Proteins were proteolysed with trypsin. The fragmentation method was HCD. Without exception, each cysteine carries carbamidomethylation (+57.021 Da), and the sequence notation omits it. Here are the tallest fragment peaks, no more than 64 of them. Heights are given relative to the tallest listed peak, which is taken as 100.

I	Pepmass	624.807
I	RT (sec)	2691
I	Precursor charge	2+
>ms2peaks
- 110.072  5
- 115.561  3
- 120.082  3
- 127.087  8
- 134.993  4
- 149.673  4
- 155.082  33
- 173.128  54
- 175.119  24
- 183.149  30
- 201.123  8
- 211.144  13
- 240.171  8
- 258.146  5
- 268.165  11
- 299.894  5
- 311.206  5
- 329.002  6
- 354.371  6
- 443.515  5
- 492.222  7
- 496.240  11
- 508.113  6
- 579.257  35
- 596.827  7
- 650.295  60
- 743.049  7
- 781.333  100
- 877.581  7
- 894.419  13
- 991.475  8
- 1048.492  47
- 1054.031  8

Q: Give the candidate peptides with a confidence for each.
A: SLGPIMASMADR
Confidence: almost certain, 99%

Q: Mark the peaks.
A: 781.333 [y7+]; 650.295 [y6+]; 173.128 [a2+]; 1048.492 [y10+]; 579.257 [y5+]; 155.082 [GP internal]; 183.149 [PI-CO internal]; 175.119 [y1+]; 894.419 [y8+]; 211.144 [PI internal]; 268.165 [LGP internal]; 496.240 [y9++]; 201.123 [b2+]; 991.475 [y9+]; 127.087 [GP-CO internal]; 492.222 [y4+]; 258.146 [b3+]

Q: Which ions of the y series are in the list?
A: y1, y4, y5, y6, y7, y8, y9 and y10.